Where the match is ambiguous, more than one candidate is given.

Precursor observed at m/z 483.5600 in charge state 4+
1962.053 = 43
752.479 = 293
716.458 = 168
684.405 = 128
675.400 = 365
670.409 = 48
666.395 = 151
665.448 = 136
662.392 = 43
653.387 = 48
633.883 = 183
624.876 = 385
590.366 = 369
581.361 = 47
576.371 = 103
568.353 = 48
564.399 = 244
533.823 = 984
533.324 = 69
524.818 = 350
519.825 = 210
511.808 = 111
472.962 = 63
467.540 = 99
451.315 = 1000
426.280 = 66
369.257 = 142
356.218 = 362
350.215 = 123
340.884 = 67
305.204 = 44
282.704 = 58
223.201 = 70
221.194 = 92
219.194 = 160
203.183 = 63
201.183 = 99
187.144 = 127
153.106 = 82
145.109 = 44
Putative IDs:
- [+304.2054]-K[+304.2054]GGNTLSTIK[+304.2054] (99%)
Modifications: an iTRAQ 8-plex tag on the N-terminus, an iTRAQ 8-plex tag on K1 and an iTRAQ 8-plex tag on K10
Theoretical neutral mass: 1930.1979 Da
Backbone bonds with an ion: 7 of 9
Neutral mass: 1930.211 Da
Order not fixed by the main ion series: N4-T5
Assigned peaks: 282.704 [y2^2] | 369.257 [b1^2] | 426.280 [b3^2] | 451.315 [y1] | 524.818 [b5-H2O^2] | 533.823 [b5^2] | 564.399 [y2] | 581.361 [b6-H2O^2] | 590.366 [b6^2] | 624.876 [b7-H2O^2] | 633.883 [b7^2] | 665.448 [y3] | 675.400 [b8-H2O^2] | 684.405 [b8^2] | 752.479 [y4]

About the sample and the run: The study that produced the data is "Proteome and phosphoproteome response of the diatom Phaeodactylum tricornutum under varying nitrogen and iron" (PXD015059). The sample comes from Phaeodactylum tricornutum. Sample conditions: material: cells; fraction: fraction 1. Spectra were acquired on LTQ Orbitrap Velos.